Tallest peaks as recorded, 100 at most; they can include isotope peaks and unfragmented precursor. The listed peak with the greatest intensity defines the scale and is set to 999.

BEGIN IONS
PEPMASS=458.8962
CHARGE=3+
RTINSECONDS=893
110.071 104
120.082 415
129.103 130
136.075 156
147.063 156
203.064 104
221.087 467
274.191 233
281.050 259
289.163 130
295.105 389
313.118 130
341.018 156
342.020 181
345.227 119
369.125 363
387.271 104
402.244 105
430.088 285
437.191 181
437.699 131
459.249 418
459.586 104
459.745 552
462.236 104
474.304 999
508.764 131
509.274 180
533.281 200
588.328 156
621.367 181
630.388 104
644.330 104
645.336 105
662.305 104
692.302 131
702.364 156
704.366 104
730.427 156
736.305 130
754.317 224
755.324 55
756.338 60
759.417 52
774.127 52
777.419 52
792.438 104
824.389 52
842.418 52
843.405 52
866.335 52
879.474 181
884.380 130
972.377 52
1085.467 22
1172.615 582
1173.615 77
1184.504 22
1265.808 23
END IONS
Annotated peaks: 110.071 H immonium; 120.082 F immonium; 203.064 b2; 274.191 y2; 387.271 y3; 474.304 y4; 508.764 y9++; 621.367 y5; 644.330 y12++; 736.305 b8-H2O; 754.317 b8; 755.324 b8 isotope; 792.438 y7; 879.474 y8; 1172.615 y11; 1173.615 y11 isotope
Best candidate: SDGVHSNGFSLVR 99%
PTMs: none
Formula: C58H91N19O20
Calculated mass: 1373.6688 Da
Error: -1.5 ppm
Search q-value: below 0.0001
Stretches of unproven order: G3-V4, N7-G8, V12-R13

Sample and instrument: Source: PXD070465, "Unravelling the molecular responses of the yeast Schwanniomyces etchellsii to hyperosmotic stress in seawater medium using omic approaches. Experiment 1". The digestion used trypsin. Mass spectrometer: TripleTOF 6600+.